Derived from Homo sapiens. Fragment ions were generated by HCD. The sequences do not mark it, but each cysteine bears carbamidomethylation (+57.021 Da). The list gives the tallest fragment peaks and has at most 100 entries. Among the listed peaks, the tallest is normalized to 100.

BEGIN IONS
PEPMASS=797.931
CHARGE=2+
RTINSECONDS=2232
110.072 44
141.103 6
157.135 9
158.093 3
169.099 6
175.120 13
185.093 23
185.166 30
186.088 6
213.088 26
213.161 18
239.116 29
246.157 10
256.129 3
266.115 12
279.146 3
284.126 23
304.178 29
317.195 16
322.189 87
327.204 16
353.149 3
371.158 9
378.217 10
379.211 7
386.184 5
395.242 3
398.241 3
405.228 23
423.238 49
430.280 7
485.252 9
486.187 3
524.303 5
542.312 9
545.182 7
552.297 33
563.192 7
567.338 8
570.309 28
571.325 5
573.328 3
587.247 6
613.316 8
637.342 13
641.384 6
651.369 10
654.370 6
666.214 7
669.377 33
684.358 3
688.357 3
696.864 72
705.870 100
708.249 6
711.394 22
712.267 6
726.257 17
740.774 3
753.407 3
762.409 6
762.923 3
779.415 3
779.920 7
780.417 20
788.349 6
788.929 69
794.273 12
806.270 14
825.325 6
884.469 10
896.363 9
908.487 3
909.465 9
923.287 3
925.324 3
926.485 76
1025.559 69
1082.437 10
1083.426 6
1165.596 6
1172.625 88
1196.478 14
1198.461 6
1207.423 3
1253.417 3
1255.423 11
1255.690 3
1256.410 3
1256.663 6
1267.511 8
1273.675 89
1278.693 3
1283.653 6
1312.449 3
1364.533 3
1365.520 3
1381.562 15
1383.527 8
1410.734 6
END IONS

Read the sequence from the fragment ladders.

At charge 2+, a precursor m/z of 797.931 gives a neutral mass of 1593.847 Da.

Series: y; read from: C-terminus; start: water plus a proton (19.018):
y1 175.120: +156.102 = R
y2 246.157: +71.037 = A
y3 317.195: +71.038 = A
y4 430.280: +113.085 = L/I
y5 567.338: +137.058 = H
y6 654.370: +87.032 = S
y7 711.394: +57.024 = G
y9 926.485: +215.091 = possibly N + T, or Q + S (order not shown)
y10 1025.559: +99.074 = V
y11 1172.625: +147.066 = F
y12 1273.675: +101.050 = T
y13 1410.734: +137.059 = H
From the last y ion to the whole peptide (MH+): 184.12 = possibly A + L/I (order not shown)

Starting from a proton (1.007), the b series reads from the N-terminus:
b ion 322.189: +321.182 = an unresolved gap
b ion 423.238: +101.049 = T
b ion 570.309: +147.071 = F
b ion 669.377: +99.068 = V
b ion 884.469: +215.092 = possibly N + T, or Q + S (order not shown)

Result: [gap 184.12]HTFV[gap 215.092]GSHLAAR, incomplete where a mass is shown. I and L are not distinguished.

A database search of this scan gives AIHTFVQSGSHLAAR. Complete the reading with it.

The gap of 184.12 is AI, calculated 184.121.
The gap of 215.092 is QS, calculated 215.091.
Calculated mass 1593.838 Da; observed 1593.847 Da.

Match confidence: 99%
Fragment annotation: 110.07 (imm H), 157.14 (a(2)), 158.09 (y(1)-NH3), 175.12 (y(1)), 239.12 (internal HT), 246.16 (y(2)), 304.18 (b(3)-H2O), 317.20 (y(3)), 322.19 (b(3)), 386.18 (internal HTF), 395.24 (a(4)), 405.23 (b(4)-H2O), 423.24 (b(4)), 430.28 (y(4)), 485.25 (internal HTFV), 542.31 (a(5)), 552.30 (b(5)-H2O), 567.34 (y(5)), 570.31 (b(5)), 637.34 (y(12)++), 641.38 (a(6)), 651.37 (b(6)-H2O), 654.37 (y(6)), 669.38 (b(6)), 696.86 (y(13)-H2O++), 705.87 (y(13)++), 711.39 (y(7)), 753.41 (y(14)-H2O++), 762.41 (y(14)++), 780.42 (b(7)-NH3), 788.93 (p-H2O++), 884.47 (b(8)), 909.47 (y(9)-NH3), 926.49 (y(9)), 1025.56 (y(10)), 1172.63 (y(11)), 1273.68 (y(12)), 1410.73 (y(13))